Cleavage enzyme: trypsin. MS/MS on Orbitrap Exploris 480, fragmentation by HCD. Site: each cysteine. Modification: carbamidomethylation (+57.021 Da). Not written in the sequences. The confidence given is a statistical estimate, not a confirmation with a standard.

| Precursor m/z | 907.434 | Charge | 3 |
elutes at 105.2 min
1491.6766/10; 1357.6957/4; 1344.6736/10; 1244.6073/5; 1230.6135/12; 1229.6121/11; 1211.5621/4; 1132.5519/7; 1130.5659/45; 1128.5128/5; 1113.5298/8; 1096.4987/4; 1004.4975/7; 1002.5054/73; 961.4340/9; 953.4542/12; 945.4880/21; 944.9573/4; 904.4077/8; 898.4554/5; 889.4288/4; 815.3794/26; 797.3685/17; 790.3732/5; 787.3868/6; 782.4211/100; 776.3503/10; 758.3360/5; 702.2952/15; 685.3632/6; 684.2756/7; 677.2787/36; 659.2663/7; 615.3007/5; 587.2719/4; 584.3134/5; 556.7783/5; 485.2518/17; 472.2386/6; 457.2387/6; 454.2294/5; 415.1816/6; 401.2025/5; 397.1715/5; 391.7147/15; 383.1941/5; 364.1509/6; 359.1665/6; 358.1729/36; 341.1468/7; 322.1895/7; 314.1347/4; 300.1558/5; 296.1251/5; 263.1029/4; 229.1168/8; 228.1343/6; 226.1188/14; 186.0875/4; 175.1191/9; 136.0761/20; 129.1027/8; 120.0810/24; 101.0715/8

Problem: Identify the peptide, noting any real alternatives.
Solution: LDATAN[+0.9840]DIPSETFDVQGYPTVYFR
Certainty: 0.98
Alternative assignments: none

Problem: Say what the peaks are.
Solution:
175.1191: y1
322.1895: y2
485.2518: y3
584.3134: y4
685.3632: y5
782.4211: y6
391.7147: y6^2
945.4880: y7
1002.5054: y8
1130.5659: y9
1229.6121: y10
1344.6736: y11
953.4542: y16^2
229.1168: b2
300.1558: b3
401.2025: b4
472.2386: b5
587.2719: b6
702.2952: b7
815.3794: b8
1128.5128: b11
1491.6766: b14
1113.5298: y9-NH3
556.7783: y9-H2O^2
944.9573: y16-NH3^2
383.1941: b4-H2O
454.2294: b5-H2O
684.2756: b7-H2O
797.3685: b8-H2O
1211.5621: b12-H2O
787.3868: a8
186.0875: int. QG
228.1343: int. VQ
263.1029: int. FD
296.1251: int. PSE-H2O
314.1347: int. PSE
364.1509: int. TFD
415.1816: int. AN[+0.9840]DI
677.2787: int. PSETFD
101.0715: Q immonium
120.0810: F immonium
136.0761: Y immonium
1230.6135: y10 13C

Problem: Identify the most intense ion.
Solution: The signal at m/z 782.4211 is annotated y6: the last 6 residues (PTVYFR), charge 1+.

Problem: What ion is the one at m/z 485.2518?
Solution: The peak at m/z 485.2518 is the ion y3, which here means the last 3 residues (YFR), charge 1+.